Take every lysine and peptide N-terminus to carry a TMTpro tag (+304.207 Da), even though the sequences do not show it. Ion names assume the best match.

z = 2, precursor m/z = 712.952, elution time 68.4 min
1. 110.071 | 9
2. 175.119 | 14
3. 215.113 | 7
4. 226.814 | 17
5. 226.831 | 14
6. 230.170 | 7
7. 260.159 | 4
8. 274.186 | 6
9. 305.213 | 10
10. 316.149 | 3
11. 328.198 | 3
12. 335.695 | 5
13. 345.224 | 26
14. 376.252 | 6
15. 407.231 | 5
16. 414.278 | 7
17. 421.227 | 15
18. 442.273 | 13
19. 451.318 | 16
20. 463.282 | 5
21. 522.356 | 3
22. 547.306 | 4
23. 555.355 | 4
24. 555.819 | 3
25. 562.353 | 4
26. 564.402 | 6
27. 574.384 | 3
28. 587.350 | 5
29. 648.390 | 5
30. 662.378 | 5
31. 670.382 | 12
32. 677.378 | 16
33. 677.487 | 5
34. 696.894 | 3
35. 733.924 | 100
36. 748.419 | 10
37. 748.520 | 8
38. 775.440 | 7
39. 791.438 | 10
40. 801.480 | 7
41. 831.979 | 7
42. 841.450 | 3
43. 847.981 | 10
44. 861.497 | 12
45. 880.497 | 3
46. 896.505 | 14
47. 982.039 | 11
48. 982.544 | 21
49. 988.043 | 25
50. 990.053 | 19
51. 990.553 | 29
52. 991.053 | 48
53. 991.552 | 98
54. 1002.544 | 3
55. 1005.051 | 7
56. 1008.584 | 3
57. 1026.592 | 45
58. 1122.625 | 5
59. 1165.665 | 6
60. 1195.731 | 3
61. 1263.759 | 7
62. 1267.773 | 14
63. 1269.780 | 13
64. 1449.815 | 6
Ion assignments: [(451.318, "y1"), (564.402, "y2"), (677.487, "y3"), (748.520, "y4"), (376.252, "b1"), (463.282, "b2"), (562.353, "b3"), (677.378, "b4"), (748.419, "b5"), (861.497, "b6"), (305.213, "intact tag")]
Potential peptides:
#1 ASVDAILK	90%
Molecular formula: C52[13C]14H115N11[15N]4O18; Theoretical neutral mass: 1423.8896 Da; Matched intensity: 12%; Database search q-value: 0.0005; Precursor neutral mass: 1423.889 Da; Order not fixed by the main ion series: none
Probable second peptide in the scan: HLDGNIRPQTILELGR, 3+, precursor 712.74. Ions: y1 175.119, y3 345.224, b2 555.355, y5 587.350, b3 670.382, y7 801.480, b5 841.450, y9 1026.592

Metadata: Protease used: trypsin. The measurements were made on Orbitrap Fusion Lumos.